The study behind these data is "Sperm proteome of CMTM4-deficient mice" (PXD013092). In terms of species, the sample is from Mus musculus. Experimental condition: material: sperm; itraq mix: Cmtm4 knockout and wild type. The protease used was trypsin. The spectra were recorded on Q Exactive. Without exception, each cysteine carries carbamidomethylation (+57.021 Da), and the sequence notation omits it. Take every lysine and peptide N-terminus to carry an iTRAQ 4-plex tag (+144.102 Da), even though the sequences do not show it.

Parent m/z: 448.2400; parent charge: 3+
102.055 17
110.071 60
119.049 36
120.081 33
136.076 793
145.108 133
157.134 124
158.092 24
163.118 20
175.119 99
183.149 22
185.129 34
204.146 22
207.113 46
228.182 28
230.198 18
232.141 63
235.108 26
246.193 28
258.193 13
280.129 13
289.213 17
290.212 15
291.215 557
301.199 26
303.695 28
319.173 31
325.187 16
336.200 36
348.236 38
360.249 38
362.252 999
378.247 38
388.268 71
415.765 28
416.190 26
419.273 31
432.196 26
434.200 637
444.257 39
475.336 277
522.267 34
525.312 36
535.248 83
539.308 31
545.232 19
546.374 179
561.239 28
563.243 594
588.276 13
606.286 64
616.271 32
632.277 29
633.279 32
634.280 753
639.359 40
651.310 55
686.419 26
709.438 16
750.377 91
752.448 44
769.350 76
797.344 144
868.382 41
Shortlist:
  SSDEAYAIAK (0.99)
Formula: C53[13C]6H95N13[15N]2O20; Calculated monoisotopic mass: 1341.7020 Da; Matched intensity: 82%; Backbone bonds with an ion: 9 of 9; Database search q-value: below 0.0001; Source protein: Succinate--CoA ligase [ADP-forming] subunit beta, mitochondrial (Sucla2, Q9Z2I9); Protein positions: 79-88; Order not fixed by the main ion series: none
Identified fragments: 291.22 (y1 +K), 362.25 (y2 +A), 475.34 (y3 +I), 546.37 (y4 +A), 709.44 (y5 +Y), 232.14 (b1 +S), 319.17 (b2 +S), 434.20 (b3 +D), 563.24 (b4 +E), 634.28 (b5 +A), 797.34 (b6 +Y), 868.38 (b7 +A), 416.19 (b3-H2O), 545.23 (b4-H2O), 616.27 (b5-H2O), 204.15 (a1), 535.25 (a4), 606.29 (a5), 769.35 (a6), 157.13 (int. AI-CO), 185.13 (int. AI), 207.11 (int. AY-CO), 235.11 (int. AY), 102.06 (immonium E), 136.08 (immonium Y), 145.11 (intact tag)